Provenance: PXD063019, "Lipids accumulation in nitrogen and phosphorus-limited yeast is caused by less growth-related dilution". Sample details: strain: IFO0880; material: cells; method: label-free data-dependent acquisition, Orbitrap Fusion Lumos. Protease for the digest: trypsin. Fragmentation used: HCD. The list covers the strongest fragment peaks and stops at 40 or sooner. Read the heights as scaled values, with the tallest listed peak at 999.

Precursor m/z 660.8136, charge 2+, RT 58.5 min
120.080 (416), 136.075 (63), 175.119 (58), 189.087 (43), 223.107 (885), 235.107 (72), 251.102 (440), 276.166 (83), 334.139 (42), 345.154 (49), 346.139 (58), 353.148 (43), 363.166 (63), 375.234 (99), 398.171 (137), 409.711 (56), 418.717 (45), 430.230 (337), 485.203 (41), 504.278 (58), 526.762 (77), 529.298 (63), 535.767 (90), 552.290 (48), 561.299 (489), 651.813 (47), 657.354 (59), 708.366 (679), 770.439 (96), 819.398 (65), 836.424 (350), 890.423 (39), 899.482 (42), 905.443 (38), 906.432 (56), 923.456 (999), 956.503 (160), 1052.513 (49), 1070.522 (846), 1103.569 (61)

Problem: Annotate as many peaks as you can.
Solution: 175.119 is y1; 276.166 is y2; 375.234 is y3; 504.278 is y4; 561.299 is y5; 708.366 is y6; 836.424 is y7; 418.717 is y7^2+; 923.456 is y8; 1070.522 is y9; 535.767 is y9^2+; 251.102 is b2; 398.171 is b3; 485.203 is b4; 819.398 is y7-NH3; 409.711 is y7-H2O^2+; 905.443 is y8-H2O; 906.432 is y8-NH3; 1052.513 is y9-H2O; 526.762 is y9-H2O^2+; 223.107 is a2; 651.813 is prec-H2O^2+; 235.107 is internal FS; 334.139 is internal FGE; 345.154 is internal FSQ-H2O; 363.166 is internal FSQ; 120.080 is imm F; 136.075 is imm Y

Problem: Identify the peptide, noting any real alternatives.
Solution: SYFSQFGEVTR
Assignment confidence: very strong
Alternative assignments: nothing close
Likely also present: DTFGELQVPADK, charge 2, m/z 660.33; its peaks: 430.230 is y4; 529.298 is y5; 657.354 is y6; 770.439 is y7; 890.423 is b8; 899.482 is y8; 956.503 is y9; 1103.569 is y10